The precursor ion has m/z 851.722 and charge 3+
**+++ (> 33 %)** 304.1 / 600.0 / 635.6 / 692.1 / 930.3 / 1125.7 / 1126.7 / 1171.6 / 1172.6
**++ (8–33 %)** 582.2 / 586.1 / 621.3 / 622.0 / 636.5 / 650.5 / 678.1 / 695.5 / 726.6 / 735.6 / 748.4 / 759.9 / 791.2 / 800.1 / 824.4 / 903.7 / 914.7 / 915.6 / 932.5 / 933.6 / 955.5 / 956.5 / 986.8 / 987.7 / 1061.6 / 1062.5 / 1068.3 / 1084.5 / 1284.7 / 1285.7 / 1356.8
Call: FEAERDAIEHALSEMELYDER
Assignment confidence: high
Monoisotopic mass: 2552.1489 Da | Bonds covered: 14 of 20 | Species: Trypanosoma brucei
Annotated peaks: y2 at 304.1; y4 at 582.2; b10++ at 600.0; b11++ at 635.6; b12++ at 692.1; y5 at 695.5; b13-H2O++ at 726.6; b13++ at 735.6; b6 at 748.4; y19+++ at 759.9; b14-H2O++ at 791.2; b14++ at 800.1; y6 at 824.4; y15++ at 903.7; b16++ at 930.3; b8 at 932.5; b8 iso1 at 933.6; y7 at 955.5; y7 iso1 at 956.5; b17++ at 986.8; b9 at 1061.6; b9 iso1 at 1062.5; b18++ at 1068.3; y8 at 1084.5; b19++ at 1125.7; y9 at 1171.6; y9 iso1 at 1172.6; y10 at 1284.7; y10 iso1 at 1285.7

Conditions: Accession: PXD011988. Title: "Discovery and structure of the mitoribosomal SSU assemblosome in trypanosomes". The sample material stems from Trypanosoma brucei brucei TREU927. Sample details: strain: TREU927; material: affinity-purified mitoribosomal small subunit assembly intermediate. The peptides come from proteins digested with trypsin. Instrument used: LTQ Orbitrap Elite. Low-resolution MS/MS; allow 0.5 m/z on fragment masses.